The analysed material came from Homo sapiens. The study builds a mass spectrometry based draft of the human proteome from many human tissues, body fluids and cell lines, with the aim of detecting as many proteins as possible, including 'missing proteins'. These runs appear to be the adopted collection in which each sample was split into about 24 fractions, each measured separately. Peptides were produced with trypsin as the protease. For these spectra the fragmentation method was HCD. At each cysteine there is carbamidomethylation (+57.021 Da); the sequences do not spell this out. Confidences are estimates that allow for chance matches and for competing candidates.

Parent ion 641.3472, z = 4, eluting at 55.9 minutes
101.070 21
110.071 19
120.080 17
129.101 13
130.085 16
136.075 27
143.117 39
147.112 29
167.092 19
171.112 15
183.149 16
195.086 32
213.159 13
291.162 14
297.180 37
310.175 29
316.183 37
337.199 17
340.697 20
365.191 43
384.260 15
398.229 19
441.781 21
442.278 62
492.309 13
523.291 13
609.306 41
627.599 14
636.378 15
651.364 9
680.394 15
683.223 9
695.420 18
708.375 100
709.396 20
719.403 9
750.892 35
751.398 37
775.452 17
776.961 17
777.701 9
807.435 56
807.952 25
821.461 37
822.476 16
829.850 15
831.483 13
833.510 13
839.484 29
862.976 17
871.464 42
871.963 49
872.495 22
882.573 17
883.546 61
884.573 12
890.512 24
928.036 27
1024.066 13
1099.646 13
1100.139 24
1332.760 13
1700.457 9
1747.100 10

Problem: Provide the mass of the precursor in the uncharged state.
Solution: 2561.360 Da, which is the difference m/z − 1.00728 multiplied by 4.

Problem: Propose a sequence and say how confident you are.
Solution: AVGHPFVIQLGRIYLDM(+15.99)LNVYK 98%

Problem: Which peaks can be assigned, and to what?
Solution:
101.07  Q immonium
110.07  H immonium
120.08  F immonium
129.10  y1-H2O
130.09  y1-NH3
136.08  Y immonium
143.12  a2
147.11  y1
171.11  b2
310.18  y2
337.20  a4
365.19  b4
523.29  y4
609.31  b6
708.38  b7
719.40  y6-CH4SO
750.89  y12^2+
751.40  y12^2+ isotope
807.44  y13^2+
821.46  b8
871.46  y14^2+
871.96  y14^2+ isotope

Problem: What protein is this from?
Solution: Exportin-1 (XPO1, O14980), residues 701 to 722.

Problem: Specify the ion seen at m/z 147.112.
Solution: Peak m/z 147.112 -> y1: the last residue (K), charge 1+.

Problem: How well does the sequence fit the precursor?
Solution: Calculated m/z: 641.3530; error: -9.0 ppm.

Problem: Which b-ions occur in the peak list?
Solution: b2, b4, b6, b7 and b8.